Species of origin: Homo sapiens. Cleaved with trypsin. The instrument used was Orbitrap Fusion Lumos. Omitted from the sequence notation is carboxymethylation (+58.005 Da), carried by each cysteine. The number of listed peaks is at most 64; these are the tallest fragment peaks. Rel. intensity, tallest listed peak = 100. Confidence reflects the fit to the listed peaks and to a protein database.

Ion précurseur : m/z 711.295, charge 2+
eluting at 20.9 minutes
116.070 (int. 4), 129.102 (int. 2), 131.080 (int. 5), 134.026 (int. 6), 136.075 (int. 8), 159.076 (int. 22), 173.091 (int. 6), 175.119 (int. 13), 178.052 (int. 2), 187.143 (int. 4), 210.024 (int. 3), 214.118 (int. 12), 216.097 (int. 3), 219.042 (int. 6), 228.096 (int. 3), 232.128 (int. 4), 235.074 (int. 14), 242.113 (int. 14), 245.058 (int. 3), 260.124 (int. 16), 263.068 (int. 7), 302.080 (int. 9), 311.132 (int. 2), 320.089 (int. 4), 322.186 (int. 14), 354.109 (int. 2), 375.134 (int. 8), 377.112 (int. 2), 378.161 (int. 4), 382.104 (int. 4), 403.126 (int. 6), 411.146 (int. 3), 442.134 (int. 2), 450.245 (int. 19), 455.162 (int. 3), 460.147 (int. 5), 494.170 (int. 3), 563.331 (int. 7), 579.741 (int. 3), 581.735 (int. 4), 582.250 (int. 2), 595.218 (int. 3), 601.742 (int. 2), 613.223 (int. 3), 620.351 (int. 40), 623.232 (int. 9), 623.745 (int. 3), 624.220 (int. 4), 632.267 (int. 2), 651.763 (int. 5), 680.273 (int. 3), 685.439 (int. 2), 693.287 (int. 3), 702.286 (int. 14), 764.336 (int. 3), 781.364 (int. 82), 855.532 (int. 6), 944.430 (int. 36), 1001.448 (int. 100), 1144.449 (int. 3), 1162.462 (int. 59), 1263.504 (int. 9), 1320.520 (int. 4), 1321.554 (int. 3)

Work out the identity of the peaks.
mz,ion
175.119,y1
322.186,y2
450.245,y3
563.331,y4
620.351,y5
781.364,y6
944.430,y7
1001.448,y8
1162.462,y9
581.735,y9++
1263.504,y10
1320.520,y11
159.076,b2
260.124,b3
764.336,y6-NH3
623.745,y10-NH3++
651.763,y11-H2O++
242.113,b3-H2O
403.126,b4-H2O
460.147,b5-H2O
131.080,a2
232.128,a3
702.286,parent-H2O++
219.042,CG internal
235.074,TC-CO internal
245.058,TC-H2O internal
263.068,TC internal
302.080,GTC-H2O internal
320.089,GTC internal
377.112,GTCG internal
382.104,CGY internal
136.075,immonium Y

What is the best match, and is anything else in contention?
TGTCGYCGLQFR
Match confidence: 99%

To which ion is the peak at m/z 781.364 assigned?
The identity of the m/z 781.364 peak is y6: the last 6 residues (CGLQFR), charge 1+.